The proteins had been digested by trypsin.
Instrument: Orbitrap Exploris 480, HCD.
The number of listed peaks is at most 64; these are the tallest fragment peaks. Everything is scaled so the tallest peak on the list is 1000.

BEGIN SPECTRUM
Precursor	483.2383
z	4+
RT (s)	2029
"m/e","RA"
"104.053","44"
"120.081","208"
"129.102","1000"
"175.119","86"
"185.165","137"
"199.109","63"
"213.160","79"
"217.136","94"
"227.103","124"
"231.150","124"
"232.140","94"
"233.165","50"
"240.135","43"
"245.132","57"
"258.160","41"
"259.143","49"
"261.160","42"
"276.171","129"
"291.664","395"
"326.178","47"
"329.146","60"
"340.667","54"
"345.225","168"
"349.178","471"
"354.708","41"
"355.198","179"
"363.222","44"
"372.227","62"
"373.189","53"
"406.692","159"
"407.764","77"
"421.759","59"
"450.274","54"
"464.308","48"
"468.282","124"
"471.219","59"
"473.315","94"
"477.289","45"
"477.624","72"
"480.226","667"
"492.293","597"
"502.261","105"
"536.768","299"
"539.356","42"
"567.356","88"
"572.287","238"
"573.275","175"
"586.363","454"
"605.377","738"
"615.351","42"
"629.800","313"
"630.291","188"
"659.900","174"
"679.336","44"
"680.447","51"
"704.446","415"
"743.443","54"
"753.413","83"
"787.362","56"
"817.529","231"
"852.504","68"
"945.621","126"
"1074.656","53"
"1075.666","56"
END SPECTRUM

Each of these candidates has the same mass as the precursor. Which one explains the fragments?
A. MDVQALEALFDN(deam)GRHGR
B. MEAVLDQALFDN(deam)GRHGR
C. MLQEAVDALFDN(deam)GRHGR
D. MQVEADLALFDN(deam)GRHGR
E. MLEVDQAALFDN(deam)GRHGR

C. Matched b and y ion counts: 9 for A, 9 for B, 14 for C, 9 for D and 10 for E.

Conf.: secure, 99%
Identified fragments: {"y1": 175.119, "y2": 232.140, "y5²⁺": 291.664, "y6²⁺": 349.178, "y7²⁺": 406.692, "y8²⁺": 480.226, "y9²⁺": 536.768, "y10²⁺": 572.287, "y11²⁺": 629.800, "y12²⁺": 679.336, "b2": 245.132, "b3": 373.189, "b5": 573.275, "b7": 787.362, "y6-NH3²⁺": 340.667, "y8-H2O²⁺": 471.219, "a2": 217.136, "internal QEA": 329.146, "immonium M": 104.053, "immonium F": 120.081}